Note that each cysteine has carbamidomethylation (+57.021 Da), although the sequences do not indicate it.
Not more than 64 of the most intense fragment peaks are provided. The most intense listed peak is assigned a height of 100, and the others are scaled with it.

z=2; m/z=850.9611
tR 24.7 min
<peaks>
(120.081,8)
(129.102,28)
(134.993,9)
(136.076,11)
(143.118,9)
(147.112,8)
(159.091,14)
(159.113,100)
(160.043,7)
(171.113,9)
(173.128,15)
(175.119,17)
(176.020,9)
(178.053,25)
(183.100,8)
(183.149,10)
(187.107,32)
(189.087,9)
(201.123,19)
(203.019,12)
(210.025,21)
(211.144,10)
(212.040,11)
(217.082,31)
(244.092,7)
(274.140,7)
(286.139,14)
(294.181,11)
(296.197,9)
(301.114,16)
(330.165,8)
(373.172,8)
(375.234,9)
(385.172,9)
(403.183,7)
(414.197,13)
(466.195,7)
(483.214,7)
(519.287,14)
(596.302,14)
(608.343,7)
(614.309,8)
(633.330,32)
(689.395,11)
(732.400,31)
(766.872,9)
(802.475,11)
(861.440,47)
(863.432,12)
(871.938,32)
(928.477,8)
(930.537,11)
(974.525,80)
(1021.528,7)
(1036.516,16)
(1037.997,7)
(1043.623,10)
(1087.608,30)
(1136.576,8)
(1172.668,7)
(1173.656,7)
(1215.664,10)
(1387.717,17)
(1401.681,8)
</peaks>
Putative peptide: LSLGDQILEVNGSSLR [very high, 99%]
PTMs: none
Chemical formula: C72H125N21O26
Calculated monoisotopic mass: 1699.9105 Da
Precursor mass error: -1.7 ppm
Cleavages seen: 11 of 15
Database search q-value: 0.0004
Neutral mass: 1699.908 Da
Peak annotations:
a_2 173.128
y_1 175.119
b_2 201.123
internal LGD 286.139
b_3-H2O 296.197
internal GDQ 301.114
internal SLGD 373.172
y_3 375.234
internal LGDQ 414.197
y_5 519.287
b_6-H2O 596.302
y_11(2+) 608.343
b_6 614.309
y_6 633.330
y_7 732.400
y_8 861.440
y_9 974.525
y_10 1087.608
y_11 1215.664
y_13 1387.717

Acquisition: Sample species: Mus musculus. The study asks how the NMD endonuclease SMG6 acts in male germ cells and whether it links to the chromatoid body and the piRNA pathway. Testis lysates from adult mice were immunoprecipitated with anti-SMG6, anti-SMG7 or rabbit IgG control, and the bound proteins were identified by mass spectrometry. Digestion of the proteins employed trypsin. Tandem mass spectra were obtained on LTQ Orbitrap Elite by means of HCD fragmentation.